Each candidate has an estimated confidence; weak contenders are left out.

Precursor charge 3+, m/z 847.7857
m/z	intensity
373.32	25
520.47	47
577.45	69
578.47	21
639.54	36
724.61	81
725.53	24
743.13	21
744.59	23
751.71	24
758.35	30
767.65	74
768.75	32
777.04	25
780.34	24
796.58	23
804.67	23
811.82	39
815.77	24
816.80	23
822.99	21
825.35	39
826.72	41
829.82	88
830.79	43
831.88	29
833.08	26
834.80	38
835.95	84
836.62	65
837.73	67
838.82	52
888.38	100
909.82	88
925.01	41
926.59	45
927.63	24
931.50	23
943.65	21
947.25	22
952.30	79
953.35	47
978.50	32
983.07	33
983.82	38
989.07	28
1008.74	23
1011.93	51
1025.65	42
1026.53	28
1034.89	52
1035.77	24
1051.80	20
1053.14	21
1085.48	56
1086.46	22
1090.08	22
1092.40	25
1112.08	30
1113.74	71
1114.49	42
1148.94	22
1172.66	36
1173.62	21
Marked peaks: y3+ +PTR (373.32), y4+ +F (520.47), y5+ +G (577.45), y6+ +F (724.61), y7+ +I (837.73), y17++ (888.38), y18++ +Q (952.30), y19++ +I (1008.74), y21++ +PI (1113.74), b6+ (639.54), b7+ +Q (767.65), b16++ (796.58), b18++ +LI (909.82), b19++ +F (983.07), b20++ +G (1011.93), b21++ +F (1085.48), y5+ isotope (578.47), y6+ isotope (725.53), b7+ isotope (768.75)
Top hit: SEVPIIQPGQLADADGLIFGFPTR, 90%
Chemical formula: C116H181N29O35; Calculated monoisotopic mass: 2540.3275 Da; Share of listed intensity explained: 40%; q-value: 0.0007; Source protein: NAD(P)H dehydrogenase (quinone) (SELMODRAFT_151339, D8RPY6); Protein positions: 58-81

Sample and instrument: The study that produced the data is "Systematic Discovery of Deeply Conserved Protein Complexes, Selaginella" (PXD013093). This sample is of Selaginella moellendorffii origin. Recorded for this sample: run type: fraction series; material: green tissue; extract: native protein extract, size exclusion chromatography; fraction: SEC fraction 20. The peptides result from digestion with trypsin. Instrument | Orbitrap Fusion Lumos. Fragment tolerance: 0.5 m/z.